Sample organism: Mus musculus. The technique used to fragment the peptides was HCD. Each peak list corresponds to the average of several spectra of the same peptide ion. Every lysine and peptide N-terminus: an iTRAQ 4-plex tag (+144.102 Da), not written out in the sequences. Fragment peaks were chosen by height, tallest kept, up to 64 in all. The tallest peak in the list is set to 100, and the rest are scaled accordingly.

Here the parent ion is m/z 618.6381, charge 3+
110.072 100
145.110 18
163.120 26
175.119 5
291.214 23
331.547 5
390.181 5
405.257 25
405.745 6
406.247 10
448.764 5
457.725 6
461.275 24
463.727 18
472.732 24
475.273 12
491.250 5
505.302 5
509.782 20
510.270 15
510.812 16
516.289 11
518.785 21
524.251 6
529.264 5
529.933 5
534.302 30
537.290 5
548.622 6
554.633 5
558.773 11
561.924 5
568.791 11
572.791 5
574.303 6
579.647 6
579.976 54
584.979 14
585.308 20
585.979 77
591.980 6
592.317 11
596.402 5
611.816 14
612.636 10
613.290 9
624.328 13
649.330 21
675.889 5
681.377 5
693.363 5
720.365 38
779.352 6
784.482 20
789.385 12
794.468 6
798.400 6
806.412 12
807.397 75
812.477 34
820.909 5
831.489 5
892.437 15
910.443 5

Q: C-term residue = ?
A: K (lysine).

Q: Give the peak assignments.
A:
m/z 291.214: y1+ +K
m/z 405.257: y2+ +N
m/z 534.302: y3+ +E
m/z 649.330: y4+ +D
m/z 720.365: y5+ +A
m/z 807.397: y6+ +S
m/z 472.732: y7++ +H
m/z 572.791: y9++ +SL
m/z 910.443: b6+
m/z 524.251: b7++ +H
m/z 516.289: y3-H2O+
m/z 789.385: y6-H2O+
m/z 463.727: y7-H2O++
m/z 779.352: b5-H2O+
m/z 390.181: b5-H2O++
m/z 812.477: b6-H3PO4+
m/z 892.437: b6-H2O+
m/z 475.273: b7-H3PO4++
m/z 518.785: b8-H3PO4++
m/z 558.773: b8-H2O++
m/z 611.816: b10-H3PO4++
m/z 585.979: precursor-H3PO4+++
m/z 612.636: precursor-H2O+++
m/z 110.072: imm H
m/z 145.110: tag ion

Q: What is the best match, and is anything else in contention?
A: RLS[+79.9663]ESLHSADENK
Confidence: fairly high, 95%